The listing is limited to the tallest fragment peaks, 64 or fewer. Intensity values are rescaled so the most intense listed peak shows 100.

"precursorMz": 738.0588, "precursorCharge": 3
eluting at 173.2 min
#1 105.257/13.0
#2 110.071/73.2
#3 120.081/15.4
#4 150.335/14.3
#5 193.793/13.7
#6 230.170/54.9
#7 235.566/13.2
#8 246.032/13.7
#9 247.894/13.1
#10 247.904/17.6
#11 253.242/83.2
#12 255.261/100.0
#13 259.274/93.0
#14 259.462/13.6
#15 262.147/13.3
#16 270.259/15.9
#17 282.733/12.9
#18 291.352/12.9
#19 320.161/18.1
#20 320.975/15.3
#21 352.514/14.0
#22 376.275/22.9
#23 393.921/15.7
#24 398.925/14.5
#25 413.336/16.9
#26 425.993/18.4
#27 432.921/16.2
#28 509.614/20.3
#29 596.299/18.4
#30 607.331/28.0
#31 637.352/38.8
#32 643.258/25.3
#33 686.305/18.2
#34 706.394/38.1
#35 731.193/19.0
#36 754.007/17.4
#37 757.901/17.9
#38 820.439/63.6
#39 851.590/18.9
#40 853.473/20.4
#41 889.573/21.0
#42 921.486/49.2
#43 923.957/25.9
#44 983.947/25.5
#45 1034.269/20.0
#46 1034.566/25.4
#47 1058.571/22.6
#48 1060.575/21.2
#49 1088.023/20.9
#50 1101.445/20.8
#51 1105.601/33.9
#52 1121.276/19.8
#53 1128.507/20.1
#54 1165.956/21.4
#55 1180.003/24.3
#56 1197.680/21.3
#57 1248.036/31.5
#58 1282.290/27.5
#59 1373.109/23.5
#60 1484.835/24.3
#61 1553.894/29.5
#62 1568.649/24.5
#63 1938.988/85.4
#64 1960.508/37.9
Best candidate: (+229.16)-TFEVNTLAHFWTC(+57.02)K(+229.16) - 99%
PTMs: a TMT 6/10/11-plex tag on the N-terminus, carbamidomethylation on C13 and a TMT 6/10/11-plex tag on K14
Share of listed intensity explained: 25%
Bond coverage: 8 of 13
Species: Mytilus galloprovincialis
Neutral mass: 2211.155 Da
Labelled peaks:
  376.275 y1
  637.352 y3
  607.331 b3
  706.394 b4
  820.439 b5
  921.486 b6
  1034.566 b7
  1105.601 b8
  110.071 imm. H
  120.081 imm. F
  230.170 cleaved tag

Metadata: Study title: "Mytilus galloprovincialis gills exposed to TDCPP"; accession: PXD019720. Sample organism: Mytilus galloprovincialis. Recorded for this sample: run type: fraction series; material: gills; mixed conditions: control, solvent control (acetone) and TDCPP 10 µg/L at 7 and 28 days; extract: high pH reversed-phase peptide fraction; fraction: fraction 8. The enzyme used for digestion was trypsin. Spectra were acquired on LTQ Orbitrap Elite.